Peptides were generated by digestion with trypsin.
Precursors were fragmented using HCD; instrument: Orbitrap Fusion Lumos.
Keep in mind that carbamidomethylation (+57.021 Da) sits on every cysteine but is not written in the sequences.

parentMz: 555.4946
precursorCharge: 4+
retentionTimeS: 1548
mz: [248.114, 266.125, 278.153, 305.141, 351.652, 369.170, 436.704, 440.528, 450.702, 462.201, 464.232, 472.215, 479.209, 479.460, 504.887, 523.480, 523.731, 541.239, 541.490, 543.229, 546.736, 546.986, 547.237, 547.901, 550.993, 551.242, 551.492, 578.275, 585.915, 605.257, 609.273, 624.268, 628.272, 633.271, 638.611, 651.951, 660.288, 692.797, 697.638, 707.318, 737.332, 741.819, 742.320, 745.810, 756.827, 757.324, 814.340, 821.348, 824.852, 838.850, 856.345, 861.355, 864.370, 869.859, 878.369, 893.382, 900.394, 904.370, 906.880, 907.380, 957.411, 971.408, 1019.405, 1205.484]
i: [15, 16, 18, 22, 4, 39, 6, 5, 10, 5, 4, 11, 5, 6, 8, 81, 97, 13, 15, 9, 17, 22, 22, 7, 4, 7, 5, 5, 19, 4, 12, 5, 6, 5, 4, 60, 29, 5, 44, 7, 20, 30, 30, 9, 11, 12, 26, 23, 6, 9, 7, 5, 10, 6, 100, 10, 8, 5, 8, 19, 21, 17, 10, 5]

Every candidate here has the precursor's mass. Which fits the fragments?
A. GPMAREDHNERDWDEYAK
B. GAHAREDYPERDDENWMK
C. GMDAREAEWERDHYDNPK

Selected: B, GAHAREDYPERDDENWMK.

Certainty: almost certain
Peak assignments: 878.369 b15++, 523.731 y16++++ isotope, 523.480 y16++++, 651.951 y15+++, 697.638 y16+++, 369.170 b7++, 741.819 y11++, 742.320 y11++ isotope, 660.288 y10++, 821.348 b14++, 547.237 y8++, 737.332 b7, 585.915 b15+++, 278.153 y2, 971.408 b16++, 266.125 b3, 541.490 y17++++ isotope, 248.114 b3-H2O, 541.239 y17++++, 757.324 b13++ isotope, 756.827 b13++, 472.215 ARED internal, 450.702 b8++, 504.887 b13+++, 900.394 b8, 707.318 y5, 551.242 parent-NH3++++, 547.901 b14+++, 628.272 y14+++, 869.859 b15-NH3++, 551.492 parent-NH3++++ isotope, 1205.484 y9-NH3, 578.275 y4, 440.528 y10+++, 550.993 parent-H2O++++, 464.232 y3